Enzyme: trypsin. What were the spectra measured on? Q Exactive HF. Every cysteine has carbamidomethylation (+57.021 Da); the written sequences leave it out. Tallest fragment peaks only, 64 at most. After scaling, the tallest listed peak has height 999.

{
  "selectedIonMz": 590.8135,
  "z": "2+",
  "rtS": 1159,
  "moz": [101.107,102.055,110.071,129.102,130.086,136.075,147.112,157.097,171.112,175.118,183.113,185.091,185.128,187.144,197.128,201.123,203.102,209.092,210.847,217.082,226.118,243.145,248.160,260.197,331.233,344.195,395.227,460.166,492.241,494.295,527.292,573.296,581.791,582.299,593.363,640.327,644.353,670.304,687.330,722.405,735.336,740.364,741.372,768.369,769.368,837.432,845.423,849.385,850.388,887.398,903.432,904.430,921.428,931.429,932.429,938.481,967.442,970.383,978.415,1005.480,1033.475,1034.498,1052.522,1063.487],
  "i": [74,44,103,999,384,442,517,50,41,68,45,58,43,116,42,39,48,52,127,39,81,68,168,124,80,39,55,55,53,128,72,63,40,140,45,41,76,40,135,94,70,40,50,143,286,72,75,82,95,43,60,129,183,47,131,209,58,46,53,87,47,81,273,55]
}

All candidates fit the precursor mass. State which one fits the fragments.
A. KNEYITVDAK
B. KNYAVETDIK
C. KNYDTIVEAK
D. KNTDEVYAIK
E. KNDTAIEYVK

Final answer: D, KNTDEVYAIK. Matched b and y ions stand at 5 for A, 7 for B, 5 for C, 14 for D and 6 for E.

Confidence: firm, 99%
Ion assignments:
  147.112 y1
  260.197 y2
  331.233 y3
  494.295 y4
  593.363 y5
  722.405 y6
  837.432 y7
  938.481 y8
  1052.522 y9
  243.145 b2
  344.195 b3
  687.330 b6
  850.388 b7
  921.428 b8
  129.102 y1-H2O
  130.086 y1-NH3
  226.118 b2-NH3
  670.304 b6-NH3
  101.107 a1
  582.299 precursor-NH3++
  185.128 internal AI
  217.082 internal TD
  460.166 internal NTDE
  102.055 E immonium
  136.075 Y immonium